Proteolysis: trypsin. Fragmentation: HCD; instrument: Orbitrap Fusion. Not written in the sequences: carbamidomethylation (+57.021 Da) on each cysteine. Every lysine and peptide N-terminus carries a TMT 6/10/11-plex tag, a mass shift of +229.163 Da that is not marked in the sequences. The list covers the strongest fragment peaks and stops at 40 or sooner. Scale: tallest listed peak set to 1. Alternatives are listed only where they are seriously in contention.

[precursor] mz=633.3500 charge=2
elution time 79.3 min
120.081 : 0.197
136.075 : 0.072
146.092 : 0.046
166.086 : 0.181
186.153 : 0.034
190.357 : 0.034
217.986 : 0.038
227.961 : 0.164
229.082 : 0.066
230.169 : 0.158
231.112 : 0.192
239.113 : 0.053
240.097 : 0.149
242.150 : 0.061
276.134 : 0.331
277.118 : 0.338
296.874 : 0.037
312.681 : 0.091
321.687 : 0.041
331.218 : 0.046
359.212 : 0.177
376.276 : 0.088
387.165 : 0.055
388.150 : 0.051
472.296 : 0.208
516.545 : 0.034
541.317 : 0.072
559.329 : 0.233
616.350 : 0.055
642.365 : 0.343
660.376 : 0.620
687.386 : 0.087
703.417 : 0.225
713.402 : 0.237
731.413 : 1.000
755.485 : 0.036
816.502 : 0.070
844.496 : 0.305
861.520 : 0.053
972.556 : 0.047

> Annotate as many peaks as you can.
b5 731.413
b4 660.376
b4-H2O 642.365
y2-NH3 277.118
y2-H2O 276.134
b6 844.496
b5-H2O 713.402
b3 559.329
a5 703.417
b2 472.296
F immonium 120.081
y1 166.086
b1 359.212
intact tag 230.169
b3-H2O 541.317
a6 816.502
int. LQ 242.150
b7 972.556
a1 331.218

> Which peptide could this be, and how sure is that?
ELSTALQQF (prob. 99%)

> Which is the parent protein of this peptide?
Probable enoyl-CoA hydratase, mitochondrial (Echs1, Q7JR58), residues 73 to 81.

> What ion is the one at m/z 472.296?
The peak at m/z 472.296 comes from b2, that is, the first 2 residues (EL), charge 1+.

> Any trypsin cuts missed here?
No site was missed.